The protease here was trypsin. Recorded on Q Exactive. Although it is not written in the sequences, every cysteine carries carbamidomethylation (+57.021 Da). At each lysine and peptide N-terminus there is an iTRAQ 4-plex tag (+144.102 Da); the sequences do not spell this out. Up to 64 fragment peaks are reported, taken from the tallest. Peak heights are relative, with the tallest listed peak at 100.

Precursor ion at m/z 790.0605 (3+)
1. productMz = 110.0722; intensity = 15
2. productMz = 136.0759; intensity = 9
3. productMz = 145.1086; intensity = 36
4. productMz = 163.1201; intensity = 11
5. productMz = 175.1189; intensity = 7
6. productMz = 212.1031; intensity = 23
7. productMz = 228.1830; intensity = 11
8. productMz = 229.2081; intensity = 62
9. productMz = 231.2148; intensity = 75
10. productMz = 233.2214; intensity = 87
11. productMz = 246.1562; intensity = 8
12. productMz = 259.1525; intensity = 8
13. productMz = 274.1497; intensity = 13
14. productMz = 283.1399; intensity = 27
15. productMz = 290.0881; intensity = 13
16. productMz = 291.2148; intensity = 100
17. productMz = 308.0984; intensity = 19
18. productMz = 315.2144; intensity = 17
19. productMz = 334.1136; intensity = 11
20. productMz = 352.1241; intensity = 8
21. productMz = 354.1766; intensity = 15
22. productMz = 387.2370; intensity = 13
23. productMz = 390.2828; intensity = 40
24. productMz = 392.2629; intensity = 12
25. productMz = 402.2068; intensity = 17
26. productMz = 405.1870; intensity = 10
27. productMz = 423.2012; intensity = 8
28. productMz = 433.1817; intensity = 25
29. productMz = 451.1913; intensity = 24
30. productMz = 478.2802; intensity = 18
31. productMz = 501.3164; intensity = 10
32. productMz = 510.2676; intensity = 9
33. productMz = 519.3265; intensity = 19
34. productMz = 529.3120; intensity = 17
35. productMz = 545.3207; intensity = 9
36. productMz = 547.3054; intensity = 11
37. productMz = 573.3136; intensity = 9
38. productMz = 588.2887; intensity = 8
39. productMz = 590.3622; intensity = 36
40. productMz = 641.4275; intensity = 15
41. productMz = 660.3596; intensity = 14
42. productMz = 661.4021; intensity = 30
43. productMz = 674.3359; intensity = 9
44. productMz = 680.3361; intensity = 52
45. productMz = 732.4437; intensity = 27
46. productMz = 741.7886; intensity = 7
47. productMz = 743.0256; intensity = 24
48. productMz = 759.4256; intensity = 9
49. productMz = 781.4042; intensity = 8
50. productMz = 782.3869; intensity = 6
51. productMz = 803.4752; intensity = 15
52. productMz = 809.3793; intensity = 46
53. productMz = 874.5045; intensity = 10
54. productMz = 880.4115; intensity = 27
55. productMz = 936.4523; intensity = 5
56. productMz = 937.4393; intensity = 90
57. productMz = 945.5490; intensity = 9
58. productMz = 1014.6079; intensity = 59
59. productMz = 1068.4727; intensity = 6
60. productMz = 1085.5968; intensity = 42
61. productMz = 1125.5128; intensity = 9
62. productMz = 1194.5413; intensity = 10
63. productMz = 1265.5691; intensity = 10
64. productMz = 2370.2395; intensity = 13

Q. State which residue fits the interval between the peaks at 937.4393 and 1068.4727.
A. Here the gap is 131.0334, a match for methionine (M) with its residue mass of 131.0405.

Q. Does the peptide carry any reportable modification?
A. Yes, the peptide is modified: deamidation on N5.

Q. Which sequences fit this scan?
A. GLYSN(deam)EAGMGSAPNAAAAAEVK [firm, 99%]

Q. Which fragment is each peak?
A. 291.2148: y1, 937.4393: b8, 680.3361: b5, 809.3793: b6, 1085.5968: y10, 390.2828: y2, 145.1086: intact tag, 590.3622: y4, 661.4021: y5, 732.4437: y6, 283.1399: APN internal, 880.4115: b7, 212.1031: PN internal, 519.3265: y3, 478.2802: b3, 315.2144: b2, 803.4752: y7, 354.1766: APNA internal, 547.3054: b4-H2O, 501.3164: y3-H2O, 1265.5691: b12-H2O, 874.5045: y8, 1125.5128: b10, 136.0759: imm. Y, 1068.4727: b9